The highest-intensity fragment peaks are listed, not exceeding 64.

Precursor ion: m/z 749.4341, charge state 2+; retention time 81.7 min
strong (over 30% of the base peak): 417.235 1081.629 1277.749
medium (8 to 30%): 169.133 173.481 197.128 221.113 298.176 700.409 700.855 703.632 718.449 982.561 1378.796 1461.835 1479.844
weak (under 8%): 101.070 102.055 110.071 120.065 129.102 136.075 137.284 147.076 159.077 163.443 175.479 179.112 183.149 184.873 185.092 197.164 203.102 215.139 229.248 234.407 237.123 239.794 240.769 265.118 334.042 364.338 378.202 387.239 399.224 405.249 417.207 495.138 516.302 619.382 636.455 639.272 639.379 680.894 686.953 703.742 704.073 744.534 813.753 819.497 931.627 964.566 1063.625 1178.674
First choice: KLYTLVTYVPVTT
Assignment confidence: very strong
Alternative assignments: n/a
Mods: none | Formula: C72H116N14O20 | Precursor error: +3.1 ppm | Explained intensity: 69% | Bond coverage: 9 of 12 | Source protein: Large ribosomal subunit protein eL31 (RPL31, P62899) | Residues: 101-113 | Protein's organism: Homo sapiens
Ion assignments:
y1-H2O+ 102.055
y1+ 120.065
immonium Y 136.075
internal VP-CO 169.133
internal VP 197.128
y2-H2O+ 203.102
internal TL 215.139
y2+ 221.113
internal YT-CO 237.123
internal YT 265.118
internal PVT 298.176
internal LYT 378.202
b3-H2O+ 387.239
y4-H2O+ 399.224
b3+ 405.249
y4+ 417.235
y5+ 516.302
b5+ 619.382
b11++ 639.379
b12-H2O++ 680.894
b6+ 718.449
b7+ 819.497
b8+ 982.561
b9-H2O+ 1063.625
b9+ 1081.629
b10+ 1178.674
b11+ 1277.749
b12+ 1378.796

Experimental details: Organism of origin: Homo sapiens. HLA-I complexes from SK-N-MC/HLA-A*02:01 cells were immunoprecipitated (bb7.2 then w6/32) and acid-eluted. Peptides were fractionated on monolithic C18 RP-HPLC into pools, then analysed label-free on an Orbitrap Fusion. Experimental condition: run type: fraction series; strain: SK-N-MC expressing HLA-A*02:01; material: cells; health: Ewing sarcoma; treatment: untreated; extract: HLA class I peptides (bb7.2 immunoprecipitation); fraction: 7. The spectra come from peptides that were not subjected to protease digestion. The mass spectrometer used for acquisition was Orbitrap Fusion.